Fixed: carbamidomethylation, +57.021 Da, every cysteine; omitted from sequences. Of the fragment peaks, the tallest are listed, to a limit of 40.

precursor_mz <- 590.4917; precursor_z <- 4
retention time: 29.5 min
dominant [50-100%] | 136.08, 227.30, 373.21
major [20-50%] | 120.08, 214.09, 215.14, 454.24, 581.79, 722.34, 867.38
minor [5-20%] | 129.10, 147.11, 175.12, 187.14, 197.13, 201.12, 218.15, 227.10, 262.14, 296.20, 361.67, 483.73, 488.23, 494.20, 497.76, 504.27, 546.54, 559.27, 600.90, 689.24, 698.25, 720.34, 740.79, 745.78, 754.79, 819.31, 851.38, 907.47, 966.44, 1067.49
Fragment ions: 147.11 y1 | 373.21 y3 | 488.23 y4 | 559.27 y5 | 722.34 y6 | 361.67 y6(2+) | 851.38 y7 | 698.25 b12(2+) | 754.79 b13(2+) | 819.31 b14(2+) | 546.54 b14(3+) | 600.90 b15(3+) | 129.10 y1-H2O | 689.24 b12-H2O(2+) | 745.78 b13-H2O(2+) | 227.10 int(PE) | 120.08 immonium F | 136.08 immonium Y
Proposed peptides:
  FM[Oxidation]DDDSYSHHSGLEYADPEK (confidence 80%)
Observed mass: 2357.938 Da

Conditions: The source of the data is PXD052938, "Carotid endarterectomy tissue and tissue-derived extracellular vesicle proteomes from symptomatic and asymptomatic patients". The specimen is from Homo sapiens. Peptides were generated by digestion with trypsin. The peptide ions were fragmented by HCD; the mass spectrometer was Orbitrap Exploris 480.